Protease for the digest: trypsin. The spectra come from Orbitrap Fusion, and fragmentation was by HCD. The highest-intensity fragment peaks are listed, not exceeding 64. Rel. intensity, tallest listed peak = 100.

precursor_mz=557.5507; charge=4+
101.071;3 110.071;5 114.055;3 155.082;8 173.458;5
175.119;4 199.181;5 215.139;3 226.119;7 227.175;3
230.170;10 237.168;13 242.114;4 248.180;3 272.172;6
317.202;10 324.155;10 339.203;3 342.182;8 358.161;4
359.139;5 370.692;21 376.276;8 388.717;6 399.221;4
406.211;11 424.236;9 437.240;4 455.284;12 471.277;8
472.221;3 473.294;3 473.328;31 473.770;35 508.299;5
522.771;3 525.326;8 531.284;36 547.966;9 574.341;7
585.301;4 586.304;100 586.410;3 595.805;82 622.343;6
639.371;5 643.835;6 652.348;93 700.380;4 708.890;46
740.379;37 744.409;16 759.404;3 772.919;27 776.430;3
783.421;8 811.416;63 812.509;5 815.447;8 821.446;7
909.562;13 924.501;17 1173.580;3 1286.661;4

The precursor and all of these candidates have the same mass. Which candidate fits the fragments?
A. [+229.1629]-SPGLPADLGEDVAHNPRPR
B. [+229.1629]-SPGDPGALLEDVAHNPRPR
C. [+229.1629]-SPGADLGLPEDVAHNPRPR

B, i.e. [+229.1629]-SPGDPGALLEDVAHNPRPR.

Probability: 99%
Labelled peaks: b4 (586.304), y11(2+) (652.348), y10(2+) (595.805), b7 (811.416), y12(2+) (708.890), b6 (740.379), y9(2+) (531.284), y8(2+) (473.770), y14(2+) (772.919), b8 (924.501), y13(2+) (744.409), intact tag (230.170), b1 (317.202), y15(3+) (547.966), y7(2+) (424.236), b3 (471.277), a7 (783.421), int. PG (155.082), y4 (525.326), int. PGA (226.119), y15(2+) (821.446), y5-17 (622.343), y2 (272.172), y6(2+) (388.717), y11-17(2+) (643.835), y4-17 (508.299), int. LL-28 (199.181), imm. H (110.071), y5 (639.371), y11-17 (1286.661), y1 (175.119), y12-17(2+) (700.380), int. LED (358.161), y6-17 (759.404), y9-17(2+) (522.771), int. PGAL (339.203), int. LL (227.175), y6 (776.430), y10-17 (1173.580)